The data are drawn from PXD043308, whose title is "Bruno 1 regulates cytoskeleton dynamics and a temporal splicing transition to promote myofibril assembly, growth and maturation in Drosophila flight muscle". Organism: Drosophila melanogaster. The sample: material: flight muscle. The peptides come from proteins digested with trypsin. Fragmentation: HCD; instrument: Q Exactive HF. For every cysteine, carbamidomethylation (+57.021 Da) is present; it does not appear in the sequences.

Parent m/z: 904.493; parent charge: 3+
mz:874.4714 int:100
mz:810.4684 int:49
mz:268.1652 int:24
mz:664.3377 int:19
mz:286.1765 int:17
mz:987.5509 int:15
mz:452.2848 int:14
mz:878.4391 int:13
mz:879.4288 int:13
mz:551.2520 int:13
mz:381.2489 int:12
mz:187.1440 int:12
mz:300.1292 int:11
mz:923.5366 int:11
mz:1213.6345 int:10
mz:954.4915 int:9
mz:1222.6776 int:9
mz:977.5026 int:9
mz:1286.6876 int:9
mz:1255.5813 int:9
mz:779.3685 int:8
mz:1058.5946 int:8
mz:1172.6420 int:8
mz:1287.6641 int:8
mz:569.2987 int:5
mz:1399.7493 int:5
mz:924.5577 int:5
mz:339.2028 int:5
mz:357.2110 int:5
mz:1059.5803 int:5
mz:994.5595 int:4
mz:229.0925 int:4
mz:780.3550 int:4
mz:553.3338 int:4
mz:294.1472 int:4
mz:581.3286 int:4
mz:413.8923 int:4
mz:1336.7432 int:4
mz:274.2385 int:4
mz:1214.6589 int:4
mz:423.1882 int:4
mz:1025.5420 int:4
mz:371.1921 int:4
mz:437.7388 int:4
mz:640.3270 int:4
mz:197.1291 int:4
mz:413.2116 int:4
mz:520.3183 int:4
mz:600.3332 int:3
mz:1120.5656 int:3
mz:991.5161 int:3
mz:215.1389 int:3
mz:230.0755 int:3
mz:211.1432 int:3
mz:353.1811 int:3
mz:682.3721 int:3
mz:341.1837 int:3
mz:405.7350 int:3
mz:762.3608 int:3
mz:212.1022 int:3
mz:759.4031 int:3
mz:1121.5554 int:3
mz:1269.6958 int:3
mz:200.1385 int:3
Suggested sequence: ALTIATEAGLTNGVINNALPLLQEM[+15.9949]K - 90%
Monoisotopic mass: 2710.4575 Da | Intensity explained: 72% | Backbone bonds with an ion: 12 of 25 | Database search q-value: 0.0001 | Source protein: Leucine-rich PPR motif-containing protein, mitochondrial (bsf, Q9VJ86) | Position in protein: 386-411 | Measured neutral mass: 2710.457 Da | Stretches of unproven order: A1-T3, I4-G13, P20-L21, M25-K26
Peak annotations: y7 at 874.4714; y7-CH4SO at 810.4684; b3-H2O at 268.1652; y5 at 664.3377; b3 at 286.1765; y8 at 987.5509; b5-H2O at 452.2848; y4 at 551.2520; b4-H2O at 381.2489; int(LT-CO) at 187.1440; int(NNA) at 300.1292; b10-H2O at 923.5366; b13 at 1213.6345; y11-CH4SO at 1222.6776; y11 at 1286.6876; y9 at 1058.5946; y10 at 1172.6420; y12 at 1399.7493; int(NN) at 229.0925; b6-H2O at 553.3338; y2 at 294.1472; int(PLLQE) at 581.3286; y3 at 423.1882; int(LQE) at 371.1921; y7 2+ at 437.7388; int(LT-H2O) at 197.1291; int(INNA) at 413.2116; y5-CH4SO at 600.3332; int(LT) at 215.1389; int(LP) at 211.1432; int(LQE-H2O) at 353.1811; b7-H2O at 682.3721; y3 2+ at 212.1022; y6-H2O at 759.4031